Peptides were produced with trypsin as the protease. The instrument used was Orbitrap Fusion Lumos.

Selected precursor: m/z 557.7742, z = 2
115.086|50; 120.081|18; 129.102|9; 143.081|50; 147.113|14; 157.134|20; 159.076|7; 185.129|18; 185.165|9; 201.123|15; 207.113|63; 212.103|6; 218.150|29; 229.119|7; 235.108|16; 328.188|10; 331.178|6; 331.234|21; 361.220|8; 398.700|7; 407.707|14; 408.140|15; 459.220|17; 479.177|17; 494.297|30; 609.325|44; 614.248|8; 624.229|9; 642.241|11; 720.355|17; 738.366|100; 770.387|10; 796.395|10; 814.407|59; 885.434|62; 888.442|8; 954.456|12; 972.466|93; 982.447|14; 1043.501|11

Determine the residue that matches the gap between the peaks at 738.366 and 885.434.
The spacing of 147.068 matches phenylalanine (F), whose residue mass is 147.068.

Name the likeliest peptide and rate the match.
AASFEDYLAK
Match confidence: almost certain, 99%

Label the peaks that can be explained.
- y6, 738.366
- y8, 972.466
- SF-CO internal, 207.113
- y7, 885.434
- b2, 143.081
- a2, 115.086
- y5, 609.325
- y4, 494.297
- y2, 218.150
- y3, 331.234
- LA-CO internal, 157.134
- immonium F, 120.081
- LA internal, 185.129
- SFED internal, 479.177
- y6-H2O, 720.355
- SF internal, 235.108
- EDY internal, 408.140
- y2-NH3, 201.123
- y1, 147.113
- y8-H2O, 954.456
- y9, 1043.501
- y1-H2O, 129.102
- AS internal, 159.076
- b3-H2O, 212.103

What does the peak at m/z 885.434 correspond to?
The ion y7 accounts for m/z 885.434: the last 7 residues (FEDYLAK), charge 1+.